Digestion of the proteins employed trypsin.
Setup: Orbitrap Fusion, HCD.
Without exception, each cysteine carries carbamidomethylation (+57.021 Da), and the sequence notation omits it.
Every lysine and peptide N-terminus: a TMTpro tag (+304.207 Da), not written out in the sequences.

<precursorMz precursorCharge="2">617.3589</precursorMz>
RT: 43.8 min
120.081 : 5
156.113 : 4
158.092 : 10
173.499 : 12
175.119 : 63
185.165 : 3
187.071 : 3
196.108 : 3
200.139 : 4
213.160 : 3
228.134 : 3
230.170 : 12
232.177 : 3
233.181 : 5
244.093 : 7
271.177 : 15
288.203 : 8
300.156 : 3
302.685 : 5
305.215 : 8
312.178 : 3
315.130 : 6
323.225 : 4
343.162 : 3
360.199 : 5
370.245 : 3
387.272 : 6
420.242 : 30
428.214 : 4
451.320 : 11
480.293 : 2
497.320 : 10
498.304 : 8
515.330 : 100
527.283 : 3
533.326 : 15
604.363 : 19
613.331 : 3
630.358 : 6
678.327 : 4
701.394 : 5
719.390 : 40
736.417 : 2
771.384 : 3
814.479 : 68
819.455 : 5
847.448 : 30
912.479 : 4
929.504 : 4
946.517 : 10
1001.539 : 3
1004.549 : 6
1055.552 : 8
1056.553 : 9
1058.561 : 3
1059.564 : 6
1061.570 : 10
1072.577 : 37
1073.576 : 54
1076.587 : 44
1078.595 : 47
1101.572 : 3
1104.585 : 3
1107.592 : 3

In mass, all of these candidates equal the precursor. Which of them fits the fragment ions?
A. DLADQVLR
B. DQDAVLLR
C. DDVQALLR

DLADQVLR, choice A. Matched b and y ion counts: 13 for A, 5 for B and 5 for C.

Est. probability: 0.99
What each peak is: y1-NH3 (158.092), y1 (175.119), internal VL-CO (185.165), internal AD (187.071), internal QV-CO (200.139), internal VL (213.160), internal QV (228.134), internal DQ (244.093), y2-NH3 (271.177), y2 (288.203), internal LAD (300.156), tag ion (305.215), internal ADQ (315.130), internal DQV (343.162), y3-NH3 (370.245), y3 (387.272), b1 (420.242), internal LADQ (428.214), y4-H2O (497.320), y4-NH3 (498.304), y4 (515.330), b2 (533.326), b3 (604.363), y5-NH3 (613.331), y5 (630.358), y6 (701.394), b4 (719.390), y7 (814.479), a5 (819.455), b5 (847.448), b6 (946.517)